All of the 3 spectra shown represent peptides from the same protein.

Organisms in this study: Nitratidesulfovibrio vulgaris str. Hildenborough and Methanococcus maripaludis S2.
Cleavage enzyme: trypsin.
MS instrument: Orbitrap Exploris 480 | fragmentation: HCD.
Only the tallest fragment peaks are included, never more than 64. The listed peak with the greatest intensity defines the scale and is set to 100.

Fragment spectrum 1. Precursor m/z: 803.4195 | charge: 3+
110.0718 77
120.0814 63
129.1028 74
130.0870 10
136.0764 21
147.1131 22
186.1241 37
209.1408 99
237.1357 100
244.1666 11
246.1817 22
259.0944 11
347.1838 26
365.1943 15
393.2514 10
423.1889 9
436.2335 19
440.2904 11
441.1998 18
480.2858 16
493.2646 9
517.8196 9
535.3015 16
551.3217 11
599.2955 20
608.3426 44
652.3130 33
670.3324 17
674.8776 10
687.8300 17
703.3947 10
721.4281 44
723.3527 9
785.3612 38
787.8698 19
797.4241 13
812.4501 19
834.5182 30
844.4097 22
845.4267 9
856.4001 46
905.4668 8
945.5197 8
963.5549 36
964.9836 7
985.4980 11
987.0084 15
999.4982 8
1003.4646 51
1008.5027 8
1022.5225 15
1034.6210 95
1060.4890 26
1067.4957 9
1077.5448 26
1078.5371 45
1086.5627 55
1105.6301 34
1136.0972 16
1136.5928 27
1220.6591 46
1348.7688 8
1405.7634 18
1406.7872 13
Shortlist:
  HVQAYADAFGKDAAEILGASFVK (99%)
Fragment assignments:
ion	m/z
y1	147.11
y2	246.18
y3	393.25
y4	480.29
y5	551.32
y6	608.34
y7	721.43
y8	834.52
y9	963.55
y11	1105.63
y12	1220.66
y13	1348.77
y13(2+)	674.88
y14	1405.76
y14(2+)	703.39
y16(2+)	812.45
y18(2+)	905.47
y19(2+)	987.01
y20(2+)	1022.52
y21(2+)	1086.56
y22(2+)	1136.10
b2	237.14
b3	365.19
b4	436.23
b5	599.30
b6	670.33
b7	785.36
b8	856.40
b9	1003.46
b10	1060.49
b12(2+)	652.31
b13(2+)	687.83
b14(2+)	723.35
b15(2+)	787.87
b16(2+)	844.41
b19(2+)	964.98
b20(2+)	1008.50
y1-18	129.10
y1-17	130.09
y21-18(2+)	1077.54
b3-18	347.18
b20-18(2+)	999.50
a2	209.14
prec-18(3+)	797.42
internal GK	186.12
immonium H	110.07
immonium F	120.08
immonium Y	136.08
y22(2+) iso1	1136.59

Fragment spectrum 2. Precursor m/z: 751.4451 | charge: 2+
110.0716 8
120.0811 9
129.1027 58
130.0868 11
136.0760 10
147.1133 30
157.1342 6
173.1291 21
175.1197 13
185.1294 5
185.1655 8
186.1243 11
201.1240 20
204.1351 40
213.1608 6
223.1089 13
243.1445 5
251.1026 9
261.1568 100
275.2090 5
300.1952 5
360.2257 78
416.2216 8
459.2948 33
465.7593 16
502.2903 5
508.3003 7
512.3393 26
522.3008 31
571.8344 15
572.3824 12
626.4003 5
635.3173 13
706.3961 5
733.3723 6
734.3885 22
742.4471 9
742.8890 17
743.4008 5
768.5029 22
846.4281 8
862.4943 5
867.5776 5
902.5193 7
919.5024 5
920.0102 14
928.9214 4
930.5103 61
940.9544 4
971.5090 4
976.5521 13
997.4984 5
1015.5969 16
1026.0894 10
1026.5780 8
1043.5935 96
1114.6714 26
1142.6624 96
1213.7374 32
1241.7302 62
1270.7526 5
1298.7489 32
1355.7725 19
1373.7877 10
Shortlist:
  SYLDRVPVIVVGGK (99%)
Fragment assignments:
ion	m/z
y1	147.11
y2	204.14
y3	261.16
y4	360.23
y5	459.29
y6	572.38
y8	768.50
y9	867.58
y10(2+)	512.34
y12(2+)	626.40
b2	251.10
b5	635.32
b6	734.39
b7(2+)	416.22
b8	930.51
b8(2+)	465.76
b9	1043.59
b9(2+)	522.30
b10	1142.66
b10(2+)	571.83
b11	1241.73
b12	1298.75
b13	1355.77
y1-18	129.10
y1-17	130.09
y2-18	186.12
y3-18	243.14
a2	223.11
a6	706.40
a8	902.52
a9	1015.60
a10	1114.67
a11	1213.74
a12	1270.75
internal VI-28	185.17
internal VI	213.16
immonium Y	136.08

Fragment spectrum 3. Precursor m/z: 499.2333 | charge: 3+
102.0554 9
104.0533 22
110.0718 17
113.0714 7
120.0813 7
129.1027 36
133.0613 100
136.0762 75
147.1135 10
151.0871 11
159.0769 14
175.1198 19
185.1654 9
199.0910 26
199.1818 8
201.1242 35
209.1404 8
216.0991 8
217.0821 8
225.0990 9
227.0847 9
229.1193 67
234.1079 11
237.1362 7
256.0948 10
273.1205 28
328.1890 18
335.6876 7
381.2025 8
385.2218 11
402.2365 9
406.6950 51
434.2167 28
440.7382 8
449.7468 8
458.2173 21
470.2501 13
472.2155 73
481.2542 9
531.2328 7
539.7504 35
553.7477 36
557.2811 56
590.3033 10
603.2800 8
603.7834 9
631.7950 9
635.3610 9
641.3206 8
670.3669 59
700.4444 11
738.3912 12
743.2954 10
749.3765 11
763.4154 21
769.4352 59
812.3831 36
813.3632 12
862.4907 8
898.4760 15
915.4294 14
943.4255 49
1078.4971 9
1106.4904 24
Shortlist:
  SHRPYGNMYVGTN (99%)
Fragment assignments:
ion	m/z
y1	133.06
y2	234.11
b2	225.10
b3	381.20
b5	641.32
b7	812.38
b7(2+)	406.70
b8	943.43
b8(2+)	472.22
b9	1106.49
b9(2+)	553.75
b10(2+)	603.28
b11(2+)	631.80
y2-18	216.10
y2-17	217.08
y3-18	273.12
a8	915.43
a9	1078.50
internal GT	159.08
immonium M	104.05
immonium H	110.07
immonium Y	136.08
b10(2+) iso1	603.78

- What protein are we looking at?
  Glutamate synthase alpha subunit C-terminal domain-containing protein (DVU_1821, Q72B18, Nitratidesulfovibrio vulgaris).

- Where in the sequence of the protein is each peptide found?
  SYLDRVPVIVVGGK (126-139), HVQAYADAFGKDAAEILGASFVK (212-234), SHRPYGNMYVGTN (239-251).

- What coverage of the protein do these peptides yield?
  50 of the 251 residues, or 20%.